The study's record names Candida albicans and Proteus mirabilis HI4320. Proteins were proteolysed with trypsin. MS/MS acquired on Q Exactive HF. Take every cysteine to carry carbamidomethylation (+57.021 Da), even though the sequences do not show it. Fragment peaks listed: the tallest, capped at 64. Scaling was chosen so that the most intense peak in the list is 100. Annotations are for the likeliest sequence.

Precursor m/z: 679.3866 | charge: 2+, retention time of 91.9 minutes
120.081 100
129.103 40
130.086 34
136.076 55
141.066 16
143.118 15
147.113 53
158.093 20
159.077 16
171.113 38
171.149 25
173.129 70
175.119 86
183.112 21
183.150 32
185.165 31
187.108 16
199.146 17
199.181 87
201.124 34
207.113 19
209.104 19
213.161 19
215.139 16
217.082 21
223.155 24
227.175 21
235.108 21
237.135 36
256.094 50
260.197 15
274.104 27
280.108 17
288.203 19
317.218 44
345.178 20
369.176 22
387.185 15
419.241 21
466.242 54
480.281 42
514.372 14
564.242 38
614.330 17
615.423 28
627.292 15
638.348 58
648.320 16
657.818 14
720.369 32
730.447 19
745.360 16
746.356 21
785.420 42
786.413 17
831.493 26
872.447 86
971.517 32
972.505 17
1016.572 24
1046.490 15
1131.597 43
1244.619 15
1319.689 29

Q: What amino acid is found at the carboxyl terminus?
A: Arginine, i.e. R.

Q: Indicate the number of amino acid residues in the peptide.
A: 12 residues in total.

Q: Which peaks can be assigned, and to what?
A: y(1)+ (175.119); y(2)+ (288.203); y(4)+ (514.372); y(5)+ (615.423); y(6)+ (730.447); y(7)+ (831.493); y(9)+ (1016.572); y(10)+ (1131.597); b(2)+ (227.175); y(1)-NH3+ (158.093); y(11)-NH3++ (614.330); a(2)+ (199.181)

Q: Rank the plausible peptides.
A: LIDNATDTLILR
Posterior probability: 0.99

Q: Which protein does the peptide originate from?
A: tRNA sulfurtransferase (thiI, B4EU34, Proteus mirabilis), residues 303 to 314.

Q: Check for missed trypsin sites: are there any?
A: None present.